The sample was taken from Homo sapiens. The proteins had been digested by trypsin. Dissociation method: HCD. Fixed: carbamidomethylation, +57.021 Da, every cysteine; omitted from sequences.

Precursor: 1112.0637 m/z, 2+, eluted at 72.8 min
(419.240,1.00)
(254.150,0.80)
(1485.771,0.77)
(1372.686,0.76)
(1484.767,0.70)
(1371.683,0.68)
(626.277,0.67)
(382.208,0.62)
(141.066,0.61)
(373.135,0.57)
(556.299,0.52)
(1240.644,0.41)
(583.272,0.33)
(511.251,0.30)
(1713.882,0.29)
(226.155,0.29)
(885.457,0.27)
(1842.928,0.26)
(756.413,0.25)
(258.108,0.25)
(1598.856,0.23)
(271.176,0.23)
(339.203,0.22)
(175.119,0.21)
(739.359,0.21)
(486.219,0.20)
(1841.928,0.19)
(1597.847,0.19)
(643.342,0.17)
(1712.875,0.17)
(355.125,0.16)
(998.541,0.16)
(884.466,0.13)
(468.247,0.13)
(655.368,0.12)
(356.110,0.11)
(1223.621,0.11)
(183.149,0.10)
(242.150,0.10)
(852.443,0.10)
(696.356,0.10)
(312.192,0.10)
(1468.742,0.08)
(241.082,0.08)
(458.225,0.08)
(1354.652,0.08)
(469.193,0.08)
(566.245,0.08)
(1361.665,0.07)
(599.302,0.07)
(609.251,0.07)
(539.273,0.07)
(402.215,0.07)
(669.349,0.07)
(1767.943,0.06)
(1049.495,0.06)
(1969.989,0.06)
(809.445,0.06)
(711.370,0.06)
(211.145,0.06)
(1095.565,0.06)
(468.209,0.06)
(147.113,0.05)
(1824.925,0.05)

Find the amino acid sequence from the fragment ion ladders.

Charge 2+ and m/z 1112.0637 put the neutral mass of the precursor at 2222.113 Da.

y series read C-terminus first; origin at water plus a proton (19.018):
y1 175.119: +156.101 = R
y3 419.240: +244.121 = possibly F + P, or L/I + M
y4 556.299: +137.059 = H
y5 655.368: +99.069 = V
y6 756.413: +101.045 = T
y7 885.457: +129.044 = E
y8 998.541: +113.084 = L/I
y10 1240.644: +242.103 = possibly N + Q
y11 1371.683: +131.039 = M
y12 1484.767: +113.084 = L/I
y13 1597.847: +113.080 = L/I
y14 1712.875: +115.028 = D
y15 1841.928: +129.053 = E
y16 1969.989: +128.061 = Q
The last y ion falls 253.13 short of MH+, which corresponds to residues left unassigned

b ladder as read from the N-terminus, with a proton (1.007) as the base:
b1 141.066: +140.059 = P with the terminal +43.01
b2 254.150: +113.084 = L/I
b3 382.208: +128.058 = Q
b4 511.251: +129.043 = E
b5 626.277: +115.026 = D
b6 739.359: +113.082 = L/I
b7 852.443: +113.084 = L/I

Reading, N- to C-terminus: (carb)-PLQEDLLM<gap 242.103>LETVH<gap 244.121>R (unresolved stretches are given as masses). Any L could be I.

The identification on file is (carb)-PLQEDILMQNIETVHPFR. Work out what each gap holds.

242.103 Da is QN, whose residues add up to 242.102.
244.121 Da is PF, whose residues add up to 244.121.
Calculated mass 2222.115 Da; observed 2222.113 Da.

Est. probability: 99%
Assigned peaks:
y3+: 419.240
b2+: 254.150
y12+ 13C: 1485.771
y11+ 13C: 1372.686
y12+: 1484.767
y11+: 1371.683
b5+: 626.277
b3+: 382.208
b1+: 141.066
internal QED: 373.135
y4+: 556.299
y10+: 1240.644
b4+: 511.251
y14+ 13C: 1713.882
a2+: 226.155
y7+: 885.457
y15+ 13C: 1842.928
y6+: 756.413
internal QE: 258.108
y13+ 13C: 1598.856
y1+: 175.119
b6+: 739.359
internal LQED: 486.219
y15+: 1841.928
y13+: 1597.847
y14+: 1712.875
internal QED-H2O: 355.125
y8+: 998.541
y5+: 655.368
y10-NH3+: 1223.621
internal LQ: 242.150
b7+: 852.443
internal NIET: 458.225
y11-NH3+: 1354.652
b5-NH3+: 609.251
y4-NH3+: 539.273
y3-NH3+: 402.215
y16+: 1969.989
a6+: 711.370
y9-NH3+: 1095.565